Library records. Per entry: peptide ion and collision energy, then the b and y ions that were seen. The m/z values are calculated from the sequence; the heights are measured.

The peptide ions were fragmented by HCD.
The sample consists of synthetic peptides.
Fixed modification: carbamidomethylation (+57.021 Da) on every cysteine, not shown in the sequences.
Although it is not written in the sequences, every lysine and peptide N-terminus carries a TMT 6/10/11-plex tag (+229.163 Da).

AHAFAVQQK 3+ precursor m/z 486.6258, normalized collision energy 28
219.637   3.0 [b2²⁺]
255.155   15.0 [b3²⁺]
316.700   4.0 [y3²⁺]
328.690   44.0 [b4²⁺]
364.208   100.0 [b5²⁺]
366.234   4.0 [y4²⁺]
376.276   29.0 [y1]
413.742   15.0 [b6²⁺]
438.266   10.0 [b2]
477.772   12.0 [b7²⁺]
504.334   45.0 [y2]
509.303   18.0 [b3]
541.801   3.0 [b8²⁺]
632.393   42.0 [y3]
656.372   8.0 [b4]
727.409   19.0 [b5]
731.461   7.0 [y4]
802.498   4.0 [y5]
826.477   14.0 [b6]
954.536   2.0 [b7]

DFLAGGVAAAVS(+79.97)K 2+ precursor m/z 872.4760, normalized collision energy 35
345.197   35.0 [b1]
376.276   100.0 [y1]
492.266   35.0 [b2]
605.350   32.0 [b3]
676.387   19.0 [b4]
733.408   14.0 [b5]
790.430   24.0 [b6]
889.498   19.0 [b7]
960.535   15.0 [b8]
1031.572   16.0 [b9]
1102.609   12.0 [b10]

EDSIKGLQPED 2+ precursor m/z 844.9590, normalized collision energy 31
263.087   1.0 [y2]
359.213   4.0 [b1]
360.140   20.0 [y3]
474.240   12.0 [b2]
488.199   2.0 [y4]
516.310   9.0 [b5²⁺]
544.821   4.0 [b6²⁺]
561.272   2.0 [b3]
601.363   16.0 [b7²⁺]
665.393   100.0 [b8²⁺]
674.356   2.0 [b4]
713.919   2.0 [b9²⁺]
778.440   23.0 [b10²⁺]
1015.562   3.0 [y7]
1031.614   2.0 [b5]
1088.635   1.0 [b6]
1201.719   4.0 [b7]
1215.678   4.0 [y9]
1329.778   6.0 [b8]

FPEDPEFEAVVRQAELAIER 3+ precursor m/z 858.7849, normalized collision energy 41
175.119   83.0 [y1]
304.162   8.0 [y2]
377.239   81.0 [b1]
417.246   5.0 [y3]
474.291   2.0 [b2]
488.283   8.0 [y4]
543.307   2.0 [y9²⁺]
592.841   2.0 [y10²⁺]
601.367   20.0 [y5]
603.334   9.0 [b3]
642.375   2.0 [y11²⁺]
677.894   23.0 [y12²⁺]
718.361   65.0 [b4]
730.409   4.0 [y6]
742.415   2.0 [y13²⁺]
801.446   10.0 [y7]
815.414   1.0 [b5]
815.949   13.0 [y14²⁺]
823.425   1.0 [b12²⁺]
880.471   1.0 [y15²⁺]
922.973   1.0 [b14²⁺]
928.997   100.0 [y16²⁺]
929.505   92.0 [y8]
944.456   18.0 [b6]
986.510   3.0 [y17²⁺]
987.494   8.0 [b15²⁺]
1044.036   3.0 [b16²⁺]
1079.555   3.0 [b17²⁺]
1091.525   3.0 [b7]
1099.558   10.0 [y19²⁺]
1220.567   2.0 [b8]
1291.604   2.0 [b9]

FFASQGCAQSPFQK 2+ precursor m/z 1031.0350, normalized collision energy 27
376.276   73.0 [y1]
377.239   51.0 [b1]
504.334   30.0 [y2]
524.307   41.0 [b2]
595.344   57.0 [b3]
651.403   6.0 [y3]
682.376   33.0 [b4]
733.867   2.0 [y11²⁺]
748.456   100.0 [y4]
810.435   40.0 [b5]
835.488   64.0 [y5]
842.919   5.0 [y13²⁺]
867.456   15.0 [b6]
963.546   18.0 [y6]
1027.487   20.0 [b7]
1034.583   21.0 [y7]
1098.524   18.0 [b8]
1194.614   8.0 [y8]
1226.583   25.0 [b9]
1251.635   25.0 [y9]
1313.615   23.0 [b10]
1379.694   7.0 [y10]
1466.726   11.0 [y11]
1537.763   6.0 [y12]
1684.831   5.0 [y13]
1685.794   7.0 [b13]

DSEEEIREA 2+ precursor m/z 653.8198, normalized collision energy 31
219.098   3.0 [y2]
345.197   38.0 [b1]
375.199   6.0 [y3]
432.229   7.0 [b2]
488.283   100.0 [y4]
544.775   46.0 [b7²⁺]
561.272   18.0 [b3]
609.296   23.0 [b8²⁺]
617.325   20.0 [y5]
690.314   30.0 [b4]
746.368   12.0 [y6]
819.357   99.0 [b5]
875.411   4.0 [y7]
932.441   11.0 [b6]
962.443   21.0 [y8]